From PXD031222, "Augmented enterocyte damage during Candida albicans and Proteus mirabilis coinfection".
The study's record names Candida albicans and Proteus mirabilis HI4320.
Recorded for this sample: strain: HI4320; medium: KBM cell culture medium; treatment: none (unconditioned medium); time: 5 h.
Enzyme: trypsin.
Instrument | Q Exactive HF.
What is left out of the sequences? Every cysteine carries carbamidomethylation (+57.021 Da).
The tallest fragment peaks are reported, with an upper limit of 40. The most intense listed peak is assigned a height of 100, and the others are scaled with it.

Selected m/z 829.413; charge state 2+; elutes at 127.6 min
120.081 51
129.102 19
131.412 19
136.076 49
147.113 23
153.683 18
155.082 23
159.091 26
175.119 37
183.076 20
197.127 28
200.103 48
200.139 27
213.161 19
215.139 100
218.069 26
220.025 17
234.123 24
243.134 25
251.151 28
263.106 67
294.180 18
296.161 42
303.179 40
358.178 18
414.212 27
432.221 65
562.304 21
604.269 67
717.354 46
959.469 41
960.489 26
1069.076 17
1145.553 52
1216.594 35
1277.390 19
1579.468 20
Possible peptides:
  EIAQAWEILGDEQR | 99%
PTMs: none; Matched intensity: 52%; Bonds covered: 9 of 13; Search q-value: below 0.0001; Protein match: Curved DNA-binding protein (cbpA, B4ET68); Residues: 48-61; Measured neutral mass: 1656.811 Da; Order not shown by the fragments: E1-I2, A3-Q4, E7-I8, G10-D11
Peak identities: 175.119 y1+, 303.179 y2+, 432.221 y3+, 604.269 y5+, 717.354 y6+, 959.469 y8+, 1145.553 y9+, 1216.594 y10+, 243.134 b2+, 414.212 y3-H2O+, 296.161 b3-H2O+, 215.139 a2+, 200.103 int AQ, 159.091 imm. W